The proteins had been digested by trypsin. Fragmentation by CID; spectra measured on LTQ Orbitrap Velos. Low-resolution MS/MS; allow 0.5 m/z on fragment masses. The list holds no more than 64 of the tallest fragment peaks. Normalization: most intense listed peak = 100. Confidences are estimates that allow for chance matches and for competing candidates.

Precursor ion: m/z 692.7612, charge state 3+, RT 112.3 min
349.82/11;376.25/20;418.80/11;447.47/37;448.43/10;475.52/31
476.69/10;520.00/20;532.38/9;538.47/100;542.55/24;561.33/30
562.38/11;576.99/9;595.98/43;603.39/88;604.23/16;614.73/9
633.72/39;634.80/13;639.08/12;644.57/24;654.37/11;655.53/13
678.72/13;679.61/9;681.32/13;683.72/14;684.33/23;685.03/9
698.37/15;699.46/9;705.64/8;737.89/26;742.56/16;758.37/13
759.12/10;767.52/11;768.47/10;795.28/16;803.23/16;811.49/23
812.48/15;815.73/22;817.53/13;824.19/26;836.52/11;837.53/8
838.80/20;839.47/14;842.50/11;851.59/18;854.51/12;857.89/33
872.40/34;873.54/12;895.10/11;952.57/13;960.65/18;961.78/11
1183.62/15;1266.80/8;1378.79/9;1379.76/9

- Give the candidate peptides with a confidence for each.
  [TMT6plex]-DVPLISLANILHNAK[TMT6plex] (prob. 0.99)

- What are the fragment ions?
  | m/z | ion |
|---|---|
| 376.25 | y1 |
| 447.47 | y2 |
| 561.33 | y3 |
| 698.37 | y4 |
| 349.82 | y4++ |
| 811.49 | y5 |
| 655.53 | y10++ |
| 654.37 | b4 |
| 767.52 | b5 |
| 854.51 | b6 |
| 576.99 | b9++ |
| 633.72 | b10++ |
| 1378.79 | b11 |
| 758.37 | b12++ |
| 815.73 | b13++ |
| 836.52 | b6-H2O |
| 475.52 | b7-H2O++ |
| 520.00 | y7++ or b8++ |
| 448.43 | y2 13C |
| 562.38 | y3 13C |
| 699.46 | y4 13C |
| 812.48 | y5 13C |
| 1379.76 | b11 13C |

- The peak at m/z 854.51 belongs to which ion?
  m/z 854.51 is due to b6, that is, the first 6 residues (DVPLIS), charge 1+.

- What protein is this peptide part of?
  Tetratricopeptide repeat protein 17 (Ttc17, E9PVB5), residues 1108 to 1122.

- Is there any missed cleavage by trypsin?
  Missed sites: 0.